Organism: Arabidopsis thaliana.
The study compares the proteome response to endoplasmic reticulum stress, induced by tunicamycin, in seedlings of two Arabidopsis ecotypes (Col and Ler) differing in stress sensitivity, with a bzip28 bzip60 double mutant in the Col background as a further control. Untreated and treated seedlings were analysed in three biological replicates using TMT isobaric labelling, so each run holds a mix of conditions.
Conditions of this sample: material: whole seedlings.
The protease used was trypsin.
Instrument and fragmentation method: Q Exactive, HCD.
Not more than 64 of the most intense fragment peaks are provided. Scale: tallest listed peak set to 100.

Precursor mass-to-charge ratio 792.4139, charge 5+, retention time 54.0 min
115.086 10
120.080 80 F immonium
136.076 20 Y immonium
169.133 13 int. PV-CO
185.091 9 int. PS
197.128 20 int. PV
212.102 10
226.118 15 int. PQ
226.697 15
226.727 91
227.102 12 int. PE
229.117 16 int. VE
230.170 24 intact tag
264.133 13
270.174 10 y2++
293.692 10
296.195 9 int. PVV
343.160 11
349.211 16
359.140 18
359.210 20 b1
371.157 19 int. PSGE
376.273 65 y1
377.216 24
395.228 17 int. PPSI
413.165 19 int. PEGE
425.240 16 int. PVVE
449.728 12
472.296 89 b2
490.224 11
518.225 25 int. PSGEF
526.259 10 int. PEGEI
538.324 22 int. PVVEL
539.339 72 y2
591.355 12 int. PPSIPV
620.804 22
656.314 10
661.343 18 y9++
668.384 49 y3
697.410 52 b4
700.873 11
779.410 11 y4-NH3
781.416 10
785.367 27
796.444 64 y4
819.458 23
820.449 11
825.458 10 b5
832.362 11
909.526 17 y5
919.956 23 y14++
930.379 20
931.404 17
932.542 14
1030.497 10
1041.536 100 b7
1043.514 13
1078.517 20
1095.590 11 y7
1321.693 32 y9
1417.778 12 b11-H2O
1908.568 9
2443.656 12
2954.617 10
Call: [TMT6plex]-ELPQQTDPPSIPVVELFPSGEFPEGEIQEYK[TMT6plex] [probable, 90%]
Elemental formula: C176[13C]8H279N37[15N]2O57; Mass error: -0.3 ppm; Share of listed intensity explained: 67%; Backbone bonds with an ion: 13 of 30; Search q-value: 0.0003; From protein: Methionine aminopeptidase 2B (MAP2B, Q56Y85); Residues: 74-104; Species: Arabidopsis thaliana; Observed mass: 3957.033 Da